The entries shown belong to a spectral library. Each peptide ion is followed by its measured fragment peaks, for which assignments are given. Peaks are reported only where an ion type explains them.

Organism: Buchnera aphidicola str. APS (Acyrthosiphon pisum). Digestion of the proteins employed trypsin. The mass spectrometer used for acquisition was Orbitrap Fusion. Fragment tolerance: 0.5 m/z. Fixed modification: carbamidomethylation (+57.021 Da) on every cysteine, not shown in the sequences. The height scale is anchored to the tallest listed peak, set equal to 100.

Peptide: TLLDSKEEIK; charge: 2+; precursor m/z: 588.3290
129.25 ... 34 y1-H2O
147.05 ... 30 y1
187.08 ... 100 a2
215.19 ... 35 b2
260.17 ... 15 y2
481.30 ... 30 y8++
579.36 ... 15 prec-H2O++
646.37 ... 14 y5
733.42 ... 20 y6
848.46 ... 41 y7
849.37 ... 19 y7 isotope
961.60 ... 56 y8
962.56 ... 19 y8 isotope
Confidence: 0.99